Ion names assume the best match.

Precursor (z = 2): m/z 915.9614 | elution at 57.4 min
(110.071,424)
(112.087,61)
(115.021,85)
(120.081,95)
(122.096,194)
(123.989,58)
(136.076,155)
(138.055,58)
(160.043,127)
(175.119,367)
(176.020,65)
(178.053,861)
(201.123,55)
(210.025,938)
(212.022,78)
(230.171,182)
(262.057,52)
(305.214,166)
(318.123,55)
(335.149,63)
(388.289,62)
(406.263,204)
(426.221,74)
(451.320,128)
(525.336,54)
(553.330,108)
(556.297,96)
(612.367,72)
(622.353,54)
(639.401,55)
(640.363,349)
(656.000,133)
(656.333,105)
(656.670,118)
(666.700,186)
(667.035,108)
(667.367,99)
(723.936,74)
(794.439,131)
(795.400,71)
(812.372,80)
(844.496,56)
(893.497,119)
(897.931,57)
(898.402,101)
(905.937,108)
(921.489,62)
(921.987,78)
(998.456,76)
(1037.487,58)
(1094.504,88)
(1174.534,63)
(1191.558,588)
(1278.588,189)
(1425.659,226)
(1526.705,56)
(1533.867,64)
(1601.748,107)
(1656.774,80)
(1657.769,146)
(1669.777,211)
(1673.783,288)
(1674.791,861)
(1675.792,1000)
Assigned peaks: y10 1191.558 | y1 175.119 | b3 640.363 | y12 1425.659 | b1 406.263 | y11 1278.588 | intact tag 305.214 | imm Y 136.076 | b5 794.439 | b2 553.330 | imm F 120.081 | y9 1094.504 | y6 812.372 | a3 612.367 | y2 335.149 | y10-NH3 1174.534 | imm R-NH3 112.087 | y8 1037.487 | y2-NH3 318.123 | b3-H2O 622.353 | a2 525.336
Putative peptide: [TMTpro]-TFSPGPQSQYVC[Carbamidomethyl]R [99%]
PTMs: a TMTpro tag on the N-terminus and carbamidomethylation on C12; Formula: C74[13C]7H124N20[15N]2O24S; Theoretical neutral mass: 1829.9055 Da; Explained intensity: 29%; Bond coverage: 8 of 12; Source protein: Protein KIBRA (Wwc1, Q5SXA9); Location: 921-933; Order taken from the database: P6-Q7, S8-V11

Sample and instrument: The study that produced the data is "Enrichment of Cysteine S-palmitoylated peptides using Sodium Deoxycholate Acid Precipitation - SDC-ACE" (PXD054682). The study's record names Acyrthosiphon pisum and Mus musculus. Experimental condition: material: tissue membrane protein fraction (pooled TMT mix of six tissues); tmt channels: kidney, heart, brain, liver, brown adipose tissue, white adipose tissue (2 replicates each), tissue mixture; extract: SDC-ACE enriched de-palmitoylated peptides; method: TMTpro labelling, high pH RP fractionation, Orbitrap Exploris 480, HCD; fraction: high pH fraction 04. Digestion was done with trypsin. Fragmentation = HCD.